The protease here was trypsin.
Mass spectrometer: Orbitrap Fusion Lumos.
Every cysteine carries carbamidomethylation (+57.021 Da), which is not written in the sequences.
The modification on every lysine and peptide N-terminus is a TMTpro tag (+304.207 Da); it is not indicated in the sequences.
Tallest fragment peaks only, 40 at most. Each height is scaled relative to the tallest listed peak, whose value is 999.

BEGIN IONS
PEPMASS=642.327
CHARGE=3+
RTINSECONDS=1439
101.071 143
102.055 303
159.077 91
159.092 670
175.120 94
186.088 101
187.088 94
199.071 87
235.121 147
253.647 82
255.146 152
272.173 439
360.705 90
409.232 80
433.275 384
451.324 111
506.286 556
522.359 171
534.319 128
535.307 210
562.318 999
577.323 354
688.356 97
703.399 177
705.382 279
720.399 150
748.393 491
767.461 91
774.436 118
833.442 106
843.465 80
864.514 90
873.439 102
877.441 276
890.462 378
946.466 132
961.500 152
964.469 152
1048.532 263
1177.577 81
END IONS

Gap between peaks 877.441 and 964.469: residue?
The residue mass of serine (S) is 87.032, which matches the gap of 87.028.

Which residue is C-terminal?
R (arginine).

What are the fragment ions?
562.318 → b2
159.092 → imm W
506.286 → y4
748.393 → b3
272.173 → y2
433.275 → b1
890.462 → y8
577.323 → y5
102.055 → imm E
705.382 → y6
877.441 → b4
1048.532 → y10
255.146 → y2-NH3
961.500 → y9
964.469 → b5
720.399 → a3
235.121 → internal PH
101.071 → imm Q
946.466 → b5-H2O
534.319 → a2
833.442 → y7
873.439 → y8-NH3
186.088 → internal GQ
688.356 → y6-NH3
175.120 → y1
159.077 → internal SA
253.647 → y4++
1177.577 → y11
409.232 → y3

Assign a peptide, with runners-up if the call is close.
* QEWESAGQQAPHPR | 0.99
Looks chimeric with: ETPAASEAPSSAAK [z=3] - y1 451.324, y2 522.359, b2 535.307, b4 703.399, y5 767.461, b5 774.436, y6 864.514